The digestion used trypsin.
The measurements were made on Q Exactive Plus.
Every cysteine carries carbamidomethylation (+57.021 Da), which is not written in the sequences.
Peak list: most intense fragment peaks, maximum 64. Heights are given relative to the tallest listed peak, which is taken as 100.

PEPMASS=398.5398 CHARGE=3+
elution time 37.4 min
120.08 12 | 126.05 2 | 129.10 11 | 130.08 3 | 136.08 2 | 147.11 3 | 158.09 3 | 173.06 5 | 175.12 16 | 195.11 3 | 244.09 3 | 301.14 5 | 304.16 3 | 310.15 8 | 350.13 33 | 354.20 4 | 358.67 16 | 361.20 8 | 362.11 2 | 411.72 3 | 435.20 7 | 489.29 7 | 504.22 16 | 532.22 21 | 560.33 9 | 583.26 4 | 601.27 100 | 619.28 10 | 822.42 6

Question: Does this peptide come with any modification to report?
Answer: No modifications to list.

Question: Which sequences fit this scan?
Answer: KDGADFAKWR
Estimated confidence: almost certain

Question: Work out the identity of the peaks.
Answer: 175.12: y1; 120.08: imm(F); 560.33: y4; 361.20: y2; 489.29: y3; 822.42: y6; 354.20: y5^2; 411.72: y6^2; 244.09: internal DGA; 158.09: y1-NH3

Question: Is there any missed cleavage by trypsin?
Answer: 2 missed, following K1 and K8.

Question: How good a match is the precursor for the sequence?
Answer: Error in ppm: -1.1 (calculated m/z 398.5402).

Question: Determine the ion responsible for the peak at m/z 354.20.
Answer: The peak at m/z 354.20 is assigned to y5^2, which represents the last 5 residues (FAKWR), charge 2+.

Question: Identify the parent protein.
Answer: Fructose-bisphosphate aldolase C (ALDOC, P09972), residues 140 to 149; it is shared, with other genes numbering 1.